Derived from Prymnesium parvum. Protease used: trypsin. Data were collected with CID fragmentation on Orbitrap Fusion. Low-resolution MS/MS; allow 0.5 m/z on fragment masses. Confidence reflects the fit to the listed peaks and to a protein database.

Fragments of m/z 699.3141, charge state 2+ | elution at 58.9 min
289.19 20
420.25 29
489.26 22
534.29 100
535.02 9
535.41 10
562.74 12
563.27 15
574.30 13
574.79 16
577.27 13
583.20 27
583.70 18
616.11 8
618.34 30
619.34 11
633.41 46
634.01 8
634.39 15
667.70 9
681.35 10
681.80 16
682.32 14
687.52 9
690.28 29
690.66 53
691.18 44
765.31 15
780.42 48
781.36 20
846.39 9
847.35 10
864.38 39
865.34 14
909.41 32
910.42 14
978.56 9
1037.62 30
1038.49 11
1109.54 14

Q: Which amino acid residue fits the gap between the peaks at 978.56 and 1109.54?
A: The two peaks differ by 130.98; this matches methionine (M), residue mass 131.04.

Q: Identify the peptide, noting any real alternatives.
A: MTQQEFVNMNR
Assignment confidence: 99%
Not ruled out: none in contention

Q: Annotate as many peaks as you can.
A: y2 = 289.19, y3 = 420.25, b4 = 489.26, y4 = 534.29, b5 = 618.34, b5 isotope = 619.34, y5 = 633.41, y10++ = 634.01, prec-H2O++ = 690.66, prec-NH3++ = 691.18, b6 = 765.31, y6 = 780.42, y6 isotope = 781.36, b7-H2O = 846.39, b7-NH3 = 847.35, b7 = 864.38, b7 isotope = 865.34, y7 = 909.41, y7 isotope = 910.42, b8 = 978.56, y8 = 1037.62, y8 isotope = 1038.49, b9 = 1109.54

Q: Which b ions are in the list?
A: b4, b5, b6, b7, b8 and b9.

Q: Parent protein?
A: SEC7 domain-containing protein (AB1Y20_019404, A0AB34JSI1), residues 676 to 686.

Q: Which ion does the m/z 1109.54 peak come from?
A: Peak at m/z 1109.54, assigned b9: the first 9 residues (MTQQEFVNM), charge 1+.